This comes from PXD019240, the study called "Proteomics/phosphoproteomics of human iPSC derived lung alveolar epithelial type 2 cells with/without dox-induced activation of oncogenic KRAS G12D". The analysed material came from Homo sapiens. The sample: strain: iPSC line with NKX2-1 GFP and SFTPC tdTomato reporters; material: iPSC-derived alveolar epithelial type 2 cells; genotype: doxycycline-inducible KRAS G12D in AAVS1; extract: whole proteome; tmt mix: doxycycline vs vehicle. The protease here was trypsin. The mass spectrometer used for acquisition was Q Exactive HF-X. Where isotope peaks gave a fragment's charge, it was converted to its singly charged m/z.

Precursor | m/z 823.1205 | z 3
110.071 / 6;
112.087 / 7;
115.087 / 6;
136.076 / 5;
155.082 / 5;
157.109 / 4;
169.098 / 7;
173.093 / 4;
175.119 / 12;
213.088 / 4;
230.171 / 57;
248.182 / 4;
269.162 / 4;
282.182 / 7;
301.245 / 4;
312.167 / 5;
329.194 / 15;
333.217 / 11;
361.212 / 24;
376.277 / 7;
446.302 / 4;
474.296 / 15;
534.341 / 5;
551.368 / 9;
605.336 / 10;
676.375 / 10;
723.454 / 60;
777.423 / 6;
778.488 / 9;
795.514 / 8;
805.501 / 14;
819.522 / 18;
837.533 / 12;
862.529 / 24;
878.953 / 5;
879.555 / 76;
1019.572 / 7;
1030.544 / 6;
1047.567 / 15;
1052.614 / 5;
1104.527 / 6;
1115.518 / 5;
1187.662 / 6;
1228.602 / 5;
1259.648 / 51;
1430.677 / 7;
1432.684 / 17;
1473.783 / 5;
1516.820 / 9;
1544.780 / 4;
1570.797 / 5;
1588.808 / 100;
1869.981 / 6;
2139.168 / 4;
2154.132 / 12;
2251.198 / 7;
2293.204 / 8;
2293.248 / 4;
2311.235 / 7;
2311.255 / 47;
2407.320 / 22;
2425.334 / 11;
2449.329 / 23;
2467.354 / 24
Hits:
#1 (+229.16)-MIMATNRPDTLDPALLRPGR | secure, 99%
Calculated monoisotopic mass: 2466.3402 Da
Precursor error: -0.2 ppm
Intensity explained: 60%
Bonds covered: 13 of 19
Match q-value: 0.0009
Species: Homo sapiens
Order not shown by the fragments: N6-R7, P8-D9, T10-L11, P13-A14, L16-R17, P18-G19
Identified fragments:
110.071 / 6 unassigned;
112.087 / 7 imm(R-NH3);
115.087 / 6 unassigned;
136.076 / 5 unassigned;
155.082 / 5 int. PG;
157.109 / 4 y1-H2O;
169.098 / 7 int. PA;
173.093 / 4 int. AT;
175.119 / 12 y1;
213.088 / 4 int. PD;
230.171 / 57 tag ion;
248.182 / 4 unassigned;
269.162 / 4 unassigned;
282.182 / 7 int. PAL;
301.245 / 4 unassigned;
312.167 / 5 y3-NH3;
329.194 / 15 y3;
333.217 / 11 a1;
361.212 / 24 b1;
376.277 / 7 unassigned;
446.302 / 4 a2;
474.296 / 15 b2;
534.341 / 5 unassigned;
551.368 / 9 int. PALLR;
605.336 / 10 b3;
676.375 / 10 b4;
723.454 / 60 unassigned;
777.423 / 6 b5;
778.488 / 9 unassigned;
795.514 / 8 unassigned;
805.501 / 14 unassigned;
819.522 / 18 unassigned;
837.533 / 12 unassigned;
862.529 / 24 y8-NH3;
878.953 / 5 b14++;
879.555 / 76 y8;
1019.572 / 7 a7;
1030.544 / 6 b7-NH3;
1047.567 / 15 b7;
1052.614 / 5 unassigned;
1104.527 / 6 unassigned;
1115.518 / 5 unassigned;
1187.662 / 6 unassigned;
1228.602 / 5 unassigned;
1259.648 / 51 b9;
1430.677 / 7 unassigned;
1432.684 / 17 unassigned;
1473.783 / 5 b11;
1516.820 / 9 unassigned;
1544.780 / 4 unassigned;
1570.797 / 5 b12-H2O;
1588.808 / 100 b12;
1869.981 / 6 b15;
2139.168 / 4 b17;
2154.132 / 12 unassigned;
2251.198 / 7 unassigned;
2293.204 / 8 unassigned;
2293.248 / 4 b19;
2311.235 / 7 unassigned;
2311.255 / 47 unassigned;
2407.320 / 22 unassigned;
2425.334 / 11 unassigned;
2449.329 / 23 unassigned;
2467.354 / 24 prec